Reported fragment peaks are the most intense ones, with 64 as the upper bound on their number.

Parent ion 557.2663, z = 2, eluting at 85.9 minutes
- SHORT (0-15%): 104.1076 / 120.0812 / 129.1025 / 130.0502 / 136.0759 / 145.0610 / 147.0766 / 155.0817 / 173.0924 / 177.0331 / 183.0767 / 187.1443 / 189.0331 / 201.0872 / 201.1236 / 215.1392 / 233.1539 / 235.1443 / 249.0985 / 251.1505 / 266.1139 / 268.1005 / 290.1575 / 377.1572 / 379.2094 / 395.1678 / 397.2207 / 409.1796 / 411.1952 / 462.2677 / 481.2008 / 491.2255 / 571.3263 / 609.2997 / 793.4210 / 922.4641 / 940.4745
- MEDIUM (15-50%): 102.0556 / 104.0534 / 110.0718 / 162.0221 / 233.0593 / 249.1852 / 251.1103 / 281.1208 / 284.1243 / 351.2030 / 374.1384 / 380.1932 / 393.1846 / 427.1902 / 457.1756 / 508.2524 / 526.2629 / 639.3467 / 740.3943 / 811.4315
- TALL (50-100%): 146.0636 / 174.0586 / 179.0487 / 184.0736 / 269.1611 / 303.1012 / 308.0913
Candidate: [Acetyl]-MEATLEQHL [firm]
Modifications: acetylation on the N-terminus | Elemental formula: C47H76N12O17S | Calculated monoisotopic mass: 1112.5172 Da | Precursor error: +0.8 ppm | Intensity explained: 51% | Bonds covered: 7 of 8 | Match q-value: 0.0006 | Protein: Ragulator complex protein LAMTOR5 (Lamtor5, Q9D1L9) | Residues: 1-9 | Taxon: Mus musculus | Stretches of unproven order: H8-L9
Fragment assignments:
174.06 → b1
269.16 → y2
146.06 → a1
303.10 → b2
102.06 → imm E
526.26 → y4
740.39 → y6
104.05 → imm M
639.35 → y5
110.07 → imm H
508.25 → y4-H2O
380.19 → y3-NH3
811.43 → y7
374.14 → b3
457.18 → b4-H2O
173.09 → internal AT
379.21 → y3-H2O
397.22 → y3
187.14 → internal TL-CO
395.17 → internal EQH
251.15 → y2-H2O
183.08 → internal EA-H2O
201.09 → internal EA
155.08 → internal AT-H2O
922.46 → y8-H2O
793.42 → y7-H2O
215.14 → internal TL
940.47 → y8
377.16 → internal EQH-H2O

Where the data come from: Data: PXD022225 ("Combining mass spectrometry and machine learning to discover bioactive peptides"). This one is from Mus musculus. Was there a digestion step? No, the peptides were measured without protease treatment. How were the ions fragmented? By HCD.